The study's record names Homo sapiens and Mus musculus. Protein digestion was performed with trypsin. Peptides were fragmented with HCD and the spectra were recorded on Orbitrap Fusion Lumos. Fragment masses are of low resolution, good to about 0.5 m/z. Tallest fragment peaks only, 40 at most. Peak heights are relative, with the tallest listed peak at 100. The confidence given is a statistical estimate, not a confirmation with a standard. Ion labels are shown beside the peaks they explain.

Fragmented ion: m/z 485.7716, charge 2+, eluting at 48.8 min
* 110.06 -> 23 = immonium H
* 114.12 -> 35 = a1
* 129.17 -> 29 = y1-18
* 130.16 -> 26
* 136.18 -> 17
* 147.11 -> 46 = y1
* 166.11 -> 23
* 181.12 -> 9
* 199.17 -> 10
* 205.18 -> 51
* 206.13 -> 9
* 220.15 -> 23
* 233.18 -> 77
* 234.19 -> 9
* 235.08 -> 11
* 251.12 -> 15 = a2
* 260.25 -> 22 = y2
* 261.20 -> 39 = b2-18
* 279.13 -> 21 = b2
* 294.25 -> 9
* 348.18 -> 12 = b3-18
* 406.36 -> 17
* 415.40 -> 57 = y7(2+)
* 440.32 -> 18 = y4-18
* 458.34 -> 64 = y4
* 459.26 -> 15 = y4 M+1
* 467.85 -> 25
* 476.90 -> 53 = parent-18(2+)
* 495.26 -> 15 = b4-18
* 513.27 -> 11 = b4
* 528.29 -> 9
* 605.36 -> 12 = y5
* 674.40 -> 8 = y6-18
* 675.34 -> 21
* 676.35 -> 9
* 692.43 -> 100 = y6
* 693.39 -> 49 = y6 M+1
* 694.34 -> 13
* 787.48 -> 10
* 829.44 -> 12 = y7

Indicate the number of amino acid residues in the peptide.
8 residues long.

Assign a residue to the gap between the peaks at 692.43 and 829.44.
Gap 137.01: histidine (H), residue mass 137.06.

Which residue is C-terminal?
Lysine, written K.

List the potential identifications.
  (ac)-VHSFPTLK: probable, 90%